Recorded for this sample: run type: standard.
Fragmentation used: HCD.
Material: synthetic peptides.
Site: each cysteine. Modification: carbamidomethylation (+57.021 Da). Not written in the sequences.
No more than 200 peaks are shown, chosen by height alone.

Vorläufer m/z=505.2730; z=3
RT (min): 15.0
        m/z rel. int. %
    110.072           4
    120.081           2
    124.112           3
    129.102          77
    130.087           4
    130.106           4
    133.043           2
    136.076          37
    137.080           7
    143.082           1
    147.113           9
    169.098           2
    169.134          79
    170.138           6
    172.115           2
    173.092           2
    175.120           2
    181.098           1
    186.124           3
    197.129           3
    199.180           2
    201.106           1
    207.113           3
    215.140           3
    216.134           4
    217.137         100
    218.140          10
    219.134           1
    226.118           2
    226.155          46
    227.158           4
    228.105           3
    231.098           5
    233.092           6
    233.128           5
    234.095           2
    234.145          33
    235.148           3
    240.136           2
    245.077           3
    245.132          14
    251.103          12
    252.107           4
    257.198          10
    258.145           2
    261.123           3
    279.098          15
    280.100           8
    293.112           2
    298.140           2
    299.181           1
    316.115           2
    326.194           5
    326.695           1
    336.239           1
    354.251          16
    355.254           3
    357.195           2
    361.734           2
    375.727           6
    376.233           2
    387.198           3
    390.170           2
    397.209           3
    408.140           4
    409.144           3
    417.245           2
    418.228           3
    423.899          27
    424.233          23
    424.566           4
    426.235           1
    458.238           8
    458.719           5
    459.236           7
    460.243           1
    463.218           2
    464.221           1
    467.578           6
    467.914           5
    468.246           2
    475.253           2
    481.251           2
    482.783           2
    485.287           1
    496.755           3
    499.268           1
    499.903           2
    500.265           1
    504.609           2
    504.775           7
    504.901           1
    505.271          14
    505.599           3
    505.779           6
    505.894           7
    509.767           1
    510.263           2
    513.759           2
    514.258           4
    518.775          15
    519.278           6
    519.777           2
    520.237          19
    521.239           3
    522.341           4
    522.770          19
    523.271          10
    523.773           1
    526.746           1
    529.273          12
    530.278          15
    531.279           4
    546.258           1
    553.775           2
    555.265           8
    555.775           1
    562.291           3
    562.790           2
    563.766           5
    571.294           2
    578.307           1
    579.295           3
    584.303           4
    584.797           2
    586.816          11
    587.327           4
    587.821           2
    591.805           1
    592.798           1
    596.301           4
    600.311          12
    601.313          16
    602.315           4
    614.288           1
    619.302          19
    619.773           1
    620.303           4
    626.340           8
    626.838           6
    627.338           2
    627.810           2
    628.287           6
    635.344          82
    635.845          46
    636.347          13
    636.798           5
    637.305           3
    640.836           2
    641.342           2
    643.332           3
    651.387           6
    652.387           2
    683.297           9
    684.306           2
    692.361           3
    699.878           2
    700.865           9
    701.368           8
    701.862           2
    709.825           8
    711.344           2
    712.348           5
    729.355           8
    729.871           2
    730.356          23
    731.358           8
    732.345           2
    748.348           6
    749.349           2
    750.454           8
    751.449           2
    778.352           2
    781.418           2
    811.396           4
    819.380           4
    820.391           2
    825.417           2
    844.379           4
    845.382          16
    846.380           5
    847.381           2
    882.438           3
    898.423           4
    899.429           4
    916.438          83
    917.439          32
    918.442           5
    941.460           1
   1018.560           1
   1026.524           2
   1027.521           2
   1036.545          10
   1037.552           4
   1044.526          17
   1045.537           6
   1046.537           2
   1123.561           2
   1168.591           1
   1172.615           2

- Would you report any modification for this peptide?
  The answer is no.

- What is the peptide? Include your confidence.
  {"IMPKKPAEVGNDSK": "near certain"}

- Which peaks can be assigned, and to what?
  y1-H2O 129.102
y1-NH3 130.087
y1-H2O 13C 130.106
y1 147.113
internal-PA 169.098
y2-H2O 216.134
a2 217.137
a2 13C 218.140
internal-PK 226.155
internal-PK 13C 227.158
y2 234.145
y2 13C 235.148
b2 245.132
internal-KK 257.198
internal-PAE 298.140
internal-PKK 354.251
internal-PKK 13C 355.254
internal-MPK 357.195
internal-PAEV 397.209
y12+++ 423.899
y12+++ 13C 424.233
y12+++ 13C2 424.566
internal-KPAE 426.235
y9++ 458.719
y4 463.218
y4 13C 464.221
y13+++ 467.578
y13+++ 13C 467.914
y13+++ 13C2 468.246
internal-MPKK 485.287
p-H2O+++ 499.268
p+++ 505.271
y10-H2O++ 513.759
y10-NH3++ 514.258
y5 520.237
y5 13C 521.239
internal-PKKPA 522.341
y10++ 522.770
y10++ 13C 523.271
y10++ 13C2 523.773
y11-NH3++ 578.307
y11++ 586.816
y6 619.302
y6 13C 620.303
y12-H2O++ 626.340
y12-H2O++ 13C 626.838
y12-H2O++ 13C2 627.338
y12++ 635.344
y12++ 13C 635.845
y12++ 13C2 636.347
b12++ 640.836
b12++ 13C 641.342
internal-PKKPAE 651.387
internal-PKKPAE 13C 652.387
y13++ 700.865
y13++ 13C 701.368
y7 748.348
y7 13C 749.349
y8 819.380
y9-H2O 898.423
y9 916.438
y9 13C 917.439
y9 13C2 918.442
y10-H2O 1026.524
y10-H2O 13C 1027.521
y10 1044.526
y10 13C 1045.537
y10 13C2 1046.537